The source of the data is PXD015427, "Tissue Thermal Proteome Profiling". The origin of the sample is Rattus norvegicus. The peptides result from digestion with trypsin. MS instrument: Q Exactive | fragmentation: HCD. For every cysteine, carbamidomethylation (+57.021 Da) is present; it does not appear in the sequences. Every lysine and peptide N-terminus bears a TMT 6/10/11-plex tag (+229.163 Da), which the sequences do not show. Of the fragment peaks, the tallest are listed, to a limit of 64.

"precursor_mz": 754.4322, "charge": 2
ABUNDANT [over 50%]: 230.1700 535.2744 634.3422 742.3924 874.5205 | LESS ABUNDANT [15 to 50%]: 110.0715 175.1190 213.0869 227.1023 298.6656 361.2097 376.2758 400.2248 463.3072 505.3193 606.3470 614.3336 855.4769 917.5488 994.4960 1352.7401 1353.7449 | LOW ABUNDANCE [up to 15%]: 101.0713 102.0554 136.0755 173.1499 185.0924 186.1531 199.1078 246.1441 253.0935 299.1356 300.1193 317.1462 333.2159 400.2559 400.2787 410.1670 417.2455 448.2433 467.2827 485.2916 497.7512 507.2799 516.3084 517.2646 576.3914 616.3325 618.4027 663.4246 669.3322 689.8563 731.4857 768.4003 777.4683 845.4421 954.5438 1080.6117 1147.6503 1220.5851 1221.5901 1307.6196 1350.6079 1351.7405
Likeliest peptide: MSSVPNSLSK, 0.99
Modifications: only the fixed ones; Mass error: +1.1 ppm; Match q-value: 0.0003
Fragment ions: [(230.1700, "whole tag"), (299.1356, "internal-PNS"), (333.2159, "a1"), (361.2097, "b1"), (376.2758, "y1"), (448.2433, "b2"), (463.3072, "y2"), (507.2799, "a3"), (517.2646, "b3-H2O"), (535.2744, "b3"), (576.3914, "y3"), (606.3470, "a4"), (616.3325, "b4-H2O"), (634.3422, "b4"), (663.4246, "y4"), (777.4683, "y5"), (845.4421, "b6"), (874.5205, "y6"), (1147.6503, "y9")]